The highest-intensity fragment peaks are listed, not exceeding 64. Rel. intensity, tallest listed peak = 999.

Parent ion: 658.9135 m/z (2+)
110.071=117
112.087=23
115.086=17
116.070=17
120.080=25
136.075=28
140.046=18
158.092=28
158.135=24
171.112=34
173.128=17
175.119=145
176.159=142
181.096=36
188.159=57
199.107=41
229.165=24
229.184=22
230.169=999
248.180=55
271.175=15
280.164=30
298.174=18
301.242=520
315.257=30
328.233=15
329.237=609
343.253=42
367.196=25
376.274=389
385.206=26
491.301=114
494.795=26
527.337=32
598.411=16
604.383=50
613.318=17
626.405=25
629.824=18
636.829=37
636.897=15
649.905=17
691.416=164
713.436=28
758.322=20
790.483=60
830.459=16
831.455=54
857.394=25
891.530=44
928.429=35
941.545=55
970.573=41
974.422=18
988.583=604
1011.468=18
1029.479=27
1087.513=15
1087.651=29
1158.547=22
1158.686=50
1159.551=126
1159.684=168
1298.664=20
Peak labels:
376.274	y1+
491.301	y2+
604.383	y3+
691.416	y4+
790.483	y5+
891.530	y6+
988.583	y7+
494.795	y7++
329.237	b1+
527.337	b3+
626.405	b4+
713.436	b5+
941.545	b7+
970.573	y7-H2O+
301.242	a1+
598.411	a4+
649.905	parent-H2O++
171.112	int(PT-CO)
181.096	int(PT-H2O)
199.107	int(PT)
280.164	int(PTV-H2O)
298.174	int(PTV)
385.206	int(PTVS)
613.318	int(PTVSID)
230.169	cleaved tag
ID: [TMT6plex]-VPTVSIDK[TMT6plex] (99%)
Modifications: a TMT 6/10/11-plex tag on the N-terminus and a TMT 6/10/11-plex tag on K8
Molecular formula: C54[13C]8H107N11[15N]2O17
Monoisotopic mass: 1315.8117 Da
Explained intensity: 71%
Bond coverage: 7 of 7
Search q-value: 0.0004
Protein: Adenylyl cyclase-associated protein (NEMVEDRAFT_v1g161560, A7RQH5)

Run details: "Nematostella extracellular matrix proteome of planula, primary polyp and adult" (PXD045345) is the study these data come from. Species: Nematostella vectensis. Protein digestion was performed with trypsin. Recorded on Q Exactive.